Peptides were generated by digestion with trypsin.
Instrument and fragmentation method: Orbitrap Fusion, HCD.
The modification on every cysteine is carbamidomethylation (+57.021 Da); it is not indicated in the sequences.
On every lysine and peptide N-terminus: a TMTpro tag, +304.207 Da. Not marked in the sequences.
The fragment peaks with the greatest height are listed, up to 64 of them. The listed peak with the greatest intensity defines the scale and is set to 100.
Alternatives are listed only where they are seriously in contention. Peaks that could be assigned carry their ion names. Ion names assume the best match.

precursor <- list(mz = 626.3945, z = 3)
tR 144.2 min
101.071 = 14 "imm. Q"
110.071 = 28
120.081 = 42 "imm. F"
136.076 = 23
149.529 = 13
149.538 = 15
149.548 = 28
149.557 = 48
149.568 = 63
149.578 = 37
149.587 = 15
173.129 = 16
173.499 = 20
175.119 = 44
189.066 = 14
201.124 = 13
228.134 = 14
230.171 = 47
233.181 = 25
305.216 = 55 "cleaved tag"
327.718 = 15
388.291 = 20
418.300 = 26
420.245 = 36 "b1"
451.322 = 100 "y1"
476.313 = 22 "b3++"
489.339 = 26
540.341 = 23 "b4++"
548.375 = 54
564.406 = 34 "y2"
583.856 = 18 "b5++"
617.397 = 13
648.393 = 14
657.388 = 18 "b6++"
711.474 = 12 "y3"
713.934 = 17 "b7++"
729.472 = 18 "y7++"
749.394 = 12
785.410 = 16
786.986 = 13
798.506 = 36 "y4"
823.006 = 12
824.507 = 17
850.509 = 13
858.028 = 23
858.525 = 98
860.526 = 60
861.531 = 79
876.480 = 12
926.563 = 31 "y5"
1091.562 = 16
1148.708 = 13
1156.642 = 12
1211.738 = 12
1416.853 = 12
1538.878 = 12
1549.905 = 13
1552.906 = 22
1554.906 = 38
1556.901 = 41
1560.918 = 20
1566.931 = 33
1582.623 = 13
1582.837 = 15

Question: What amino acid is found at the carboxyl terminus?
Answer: Lysine (K)

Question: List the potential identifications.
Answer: DKVQSFLK 0.99

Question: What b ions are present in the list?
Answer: b1, b3, b4, b5, b6 and b7.

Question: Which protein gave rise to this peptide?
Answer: DNA primase large subunit (Prim2, P33610), residues 138 to 145.

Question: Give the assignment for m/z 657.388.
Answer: m/z 657.388, ion b6++, the first 6 residues (DKVQSF), charge 2+.

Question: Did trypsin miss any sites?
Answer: The count is 1, after K2.